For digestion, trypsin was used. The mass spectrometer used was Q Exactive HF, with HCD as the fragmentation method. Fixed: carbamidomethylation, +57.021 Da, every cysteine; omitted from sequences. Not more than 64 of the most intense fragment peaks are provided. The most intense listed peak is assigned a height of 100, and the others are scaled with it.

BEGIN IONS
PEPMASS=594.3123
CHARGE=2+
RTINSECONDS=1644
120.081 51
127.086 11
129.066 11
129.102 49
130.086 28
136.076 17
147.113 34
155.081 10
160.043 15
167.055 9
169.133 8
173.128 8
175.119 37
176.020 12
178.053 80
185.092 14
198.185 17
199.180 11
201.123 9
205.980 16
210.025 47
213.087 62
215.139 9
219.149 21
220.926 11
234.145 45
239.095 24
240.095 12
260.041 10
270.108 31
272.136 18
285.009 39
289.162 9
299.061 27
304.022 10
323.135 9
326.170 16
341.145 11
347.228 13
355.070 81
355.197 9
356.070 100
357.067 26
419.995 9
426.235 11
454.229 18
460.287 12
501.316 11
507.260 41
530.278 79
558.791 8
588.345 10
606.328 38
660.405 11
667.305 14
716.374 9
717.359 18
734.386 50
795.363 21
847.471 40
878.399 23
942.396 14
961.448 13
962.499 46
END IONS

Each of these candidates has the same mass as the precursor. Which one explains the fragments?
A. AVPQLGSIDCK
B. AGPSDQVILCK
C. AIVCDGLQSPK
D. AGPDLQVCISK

Choice D, AGPDLQVCISK. Ion matches (b and y): 2 for A, 5 for B, 2 for C and 13 for D.

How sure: 0.90
Matched peaks: 129.066: b2, 129.102: y1-H2O, 130.086: y1-NH3, 147.113: y1, 234.145: y2, 270.108: internal GPD, 323.135: b4-H2O, 326.170: internal PDL, 341.145: b4, 347.228: y3, 426.235: a5, 454.229: b5, 507.260: y4, 530.278: y9^2, 558.791: y10^2, 606.328: y5, 716.374: y6-H2O, 717.359: y6-NH3, 734.386: y6, 847.471: y7, 962.499: y8